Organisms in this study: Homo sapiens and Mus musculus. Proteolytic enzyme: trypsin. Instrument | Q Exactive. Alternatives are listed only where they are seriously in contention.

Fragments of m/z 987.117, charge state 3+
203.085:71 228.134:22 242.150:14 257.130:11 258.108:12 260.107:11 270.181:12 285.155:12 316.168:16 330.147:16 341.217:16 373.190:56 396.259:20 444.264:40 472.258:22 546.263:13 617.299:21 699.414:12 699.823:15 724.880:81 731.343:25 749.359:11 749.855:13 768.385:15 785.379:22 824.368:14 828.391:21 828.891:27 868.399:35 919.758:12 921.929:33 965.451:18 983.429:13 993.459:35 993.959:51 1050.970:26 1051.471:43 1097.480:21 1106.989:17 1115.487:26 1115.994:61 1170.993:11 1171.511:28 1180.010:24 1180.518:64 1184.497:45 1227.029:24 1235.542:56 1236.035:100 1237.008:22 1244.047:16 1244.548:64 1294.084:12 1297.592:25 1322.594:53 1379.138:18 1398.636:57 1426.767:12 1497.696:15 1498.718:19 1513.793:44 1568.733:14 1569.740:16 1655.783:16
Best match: AMLGVQEEDGSWSAVTLSNDHNAQNER selected as M+1 [good]
Calculated monoisotopic mass: 2957.3210 Da
Bonds covered: 20 of 26
Neutral mass: 2958.329 Da (M+1 peak)
Residues whose order the peaks leave open: A1-M2, G10-W12, Q24-R27
Peak labels: 203.085 b2+ | 228.134 internal VQ | 258.108 internal QE | 270.181 internal LGV | 285.155 internal GVQ | 316.168 b3+ | 373.190 b4+ | 444.264 a5+ | 472.258 b5+ | 546.263 y4+ | 617.299 y5+ | 699.823 y12++ | 731.343 y6+ | 749.359 y13++ | 749.855 y13++ isotope | 828.391 y15++ | 828.891 y15++ isotope | 868.399 y7+ | 983.429 y8+ | 993.459 y18++ | 993.959 y18++ isotope | 1050.970 y19++ | 1051.471 y19++ isotope | 1097.480 y9+ | 1106.989 y20-NH3++ | 1115.487 y20++ | 1115.994 y20++ isotope | 1170.993 y21-H2O++ | 1171.511 b22++ | 1180.010 y21++ | 1180.518 y21++ isotope | 1184.497 y10+ | 1235.542 y22-NH3++ | 1236.035 y22-NH3++ isotope | 1244.047 y22++ | 1244.548 y22++ isotope | 1297.592 y11+ | 1398.636 y12+ | 1497.696 y13+ | 1568.733 y14+ | 1569.740 y14+ isotope | 1655.783 y15+